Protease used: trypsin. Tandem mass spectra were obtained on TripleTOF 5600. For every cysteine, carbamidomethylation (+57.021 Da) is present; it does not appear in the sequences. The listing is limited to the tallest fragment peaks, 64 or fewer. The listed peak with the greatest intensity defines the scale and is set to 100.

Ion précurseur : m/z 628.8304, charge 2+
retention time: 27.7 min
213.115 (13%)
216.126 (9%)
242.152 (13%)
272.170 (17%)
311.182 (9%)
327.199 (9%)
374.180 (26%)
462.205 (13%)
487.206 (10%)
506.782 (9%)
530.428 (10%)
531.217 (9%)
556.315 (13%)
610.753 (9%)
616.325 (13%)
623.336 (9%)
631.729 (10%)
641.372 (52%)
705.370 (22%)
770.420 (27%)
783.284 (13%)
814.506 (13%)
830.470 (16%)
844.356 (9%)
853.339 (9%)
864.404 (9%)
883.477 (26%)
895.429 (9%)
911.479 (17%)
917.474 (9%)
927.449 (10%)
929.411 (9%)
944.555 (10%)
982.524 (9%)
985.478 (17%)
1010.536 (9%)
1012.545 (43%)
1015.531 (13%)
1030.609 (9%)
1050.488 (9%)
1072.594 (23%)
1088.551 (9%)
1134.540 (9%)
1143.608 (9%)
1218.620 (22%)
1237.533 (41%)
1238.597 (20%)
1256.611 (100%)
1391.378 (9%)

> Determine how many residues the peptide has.
The peptide is 11 residues long.

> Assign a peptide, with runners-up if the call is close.
* IMELEGAQLPR [very strong]

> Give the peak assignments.
272.17 = y2+, 374.18 = b3+, 506.78 = y9++, 616.33 = b5+, 641.37 = y6+, 770.42 = y7+, 883.48 = y8+, 985.48 = b9+, 1012.55 = y9+, 1143.61 = y10+

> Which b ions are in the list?
b3, b5 and b9.

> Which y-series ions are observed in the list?
y2, y6, y7, y8, y9 and y10.

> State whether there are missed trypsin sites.
Zero missed sites.

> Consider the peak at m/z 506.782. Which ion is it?
m/z 506.782 = y9++; the last 9 residues (ELEGAQLPR), charge 2+.